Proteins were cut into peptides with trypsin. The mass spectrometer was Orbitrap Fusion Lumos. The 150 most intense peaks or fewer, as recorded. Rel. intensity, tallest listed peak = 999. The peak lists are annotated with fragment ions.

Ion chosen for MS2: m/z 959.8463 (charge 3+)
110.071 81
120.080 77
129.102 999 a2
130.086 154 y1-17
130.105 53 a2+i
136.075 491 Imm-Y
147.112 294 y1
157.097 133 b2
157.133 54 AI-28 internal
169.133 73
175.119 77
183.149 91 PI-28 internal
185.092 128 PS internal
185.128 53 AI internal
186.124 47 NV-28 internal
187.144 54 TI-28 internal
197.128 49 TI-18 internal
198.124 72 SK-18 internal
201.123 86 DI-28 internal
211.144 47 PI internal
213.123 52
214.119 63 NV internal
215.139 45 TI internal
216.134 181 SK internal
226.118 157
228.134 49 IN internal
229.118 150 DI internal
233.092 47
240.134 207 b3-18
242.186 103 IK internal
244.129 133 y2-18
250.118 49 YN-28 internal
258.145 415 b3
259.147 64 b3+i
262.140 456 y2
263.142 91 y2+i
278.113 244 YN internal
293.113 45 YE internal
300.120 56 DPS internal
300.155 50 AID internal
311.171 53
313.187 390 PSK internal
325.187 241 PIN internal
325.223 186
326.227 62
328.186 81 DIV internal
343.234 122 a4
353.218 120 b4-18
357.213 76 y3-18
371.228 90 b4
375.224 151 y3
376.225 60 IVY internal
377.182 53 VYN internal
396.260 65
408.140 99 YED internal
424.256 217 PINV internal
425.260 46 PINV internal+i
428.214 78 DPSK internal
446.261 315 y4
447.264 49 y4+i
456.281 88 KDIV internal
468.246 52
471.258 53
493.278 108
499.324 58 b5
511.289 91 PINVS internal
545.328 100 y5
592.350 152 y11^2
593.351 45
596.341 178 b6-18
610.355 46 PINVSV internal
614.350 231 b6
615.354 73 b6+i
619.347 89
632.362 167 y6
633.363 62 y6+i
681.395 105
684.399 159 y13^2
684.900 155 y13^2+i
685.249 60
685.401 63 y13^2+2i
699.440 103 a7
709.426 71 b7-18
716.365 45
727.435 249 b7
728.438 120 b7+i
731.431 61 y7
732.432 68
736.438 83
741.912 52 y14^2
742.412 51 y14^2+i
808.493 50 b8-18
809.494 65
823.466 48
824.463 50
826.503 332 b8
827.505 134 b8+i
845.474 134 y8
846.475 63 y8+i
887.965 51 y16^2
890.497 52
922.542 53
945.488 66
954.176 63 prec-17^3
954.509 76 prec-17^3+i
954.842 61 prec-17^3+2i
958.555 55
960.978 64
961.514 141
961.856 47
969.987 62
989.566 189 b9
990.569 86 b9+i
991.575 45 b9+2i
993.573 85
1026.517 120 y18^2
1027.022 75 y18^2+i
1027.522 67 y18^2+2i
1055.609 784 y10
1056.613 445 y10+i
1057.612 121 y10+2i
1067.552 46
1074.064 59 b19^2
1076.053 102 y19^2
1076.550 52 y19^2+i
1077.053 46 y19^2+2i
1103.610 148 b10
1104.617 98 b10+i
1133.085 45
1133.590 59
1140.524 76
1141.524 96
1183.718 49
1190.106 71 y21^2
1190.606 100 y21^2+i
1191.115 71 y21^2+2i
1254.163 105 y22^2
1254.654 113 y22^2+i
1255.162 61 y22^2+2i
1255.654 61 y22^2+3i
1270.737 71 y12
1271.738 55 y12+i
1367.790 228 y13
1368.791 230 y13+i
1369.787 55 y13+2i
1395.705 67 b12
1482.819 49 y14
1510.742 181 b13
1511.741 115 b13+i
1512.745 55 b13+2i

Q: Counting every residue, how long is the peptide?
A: Residue count: 26.

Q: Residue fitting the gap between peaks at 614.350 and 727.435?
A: The gap amounts to 113.085; the matching residue is leucine or isoleucine (L/I) at residue mass 113.084.

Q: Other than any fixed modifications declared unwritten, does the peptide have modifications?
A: None to report.

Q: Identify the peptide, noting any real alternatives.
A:
* VGTIKDIVYNYEDPSKPINVSVAIDK (0.99)